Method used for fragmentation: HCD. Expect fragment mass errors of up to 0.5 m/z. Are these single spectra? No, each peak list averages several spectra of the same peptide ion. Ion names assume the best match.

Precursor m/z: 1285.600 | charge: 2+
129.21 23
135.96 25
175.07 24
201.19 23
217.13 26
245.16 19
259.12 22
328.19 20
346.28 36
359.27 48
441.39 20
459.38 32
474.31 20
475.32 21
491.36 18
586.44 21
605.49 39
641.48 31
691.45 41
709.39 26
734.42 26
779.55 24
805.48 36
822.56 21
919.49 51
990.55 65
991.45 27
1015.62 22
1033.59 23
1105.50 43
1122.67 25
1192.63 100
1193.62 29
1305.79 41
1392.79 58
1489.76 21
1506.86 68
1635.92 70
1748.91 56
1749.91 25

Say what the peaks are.
175.07 is y1, 359.27 is y3, 474.31 is y4, 605.49 is y5, 734.42 is y6, 805.48 is y7, 919.49 is y8, 990.55 is y9, 1105.50 is y10, 1192.63 is y11, 1305.79 is y12, 1392.79 is y13, 1506.86 is y14, 1635.92 is y15, 1748.91 is y16, 201.19 is b2, 459.38 is b4, 709.39 is b6, 822.56 is b7, 1489.76 is y14-NH3, 441.39 is b4-H2O, 691.45 is b6-H2O, 135.96 is immonium Y, 991.45 is y9 iso1, 1193.62 is y11 iso1, 1749.91 is y16 iso1

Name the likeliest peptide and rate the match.
LSEEYSLLENSLSDANAEMDALR
ID confidence: 99%

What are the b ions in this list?
b2, b4, b6 and b7.

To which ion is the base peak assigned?
At m/z 1192.63 the ion is y11, which denotes the last 11 residues (SDANAEMDALR), charge 1+.

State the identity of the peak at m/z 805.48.
For m/z 805.48, the assignment is y7: the last 7 residues (AEMDALR), charge 1+.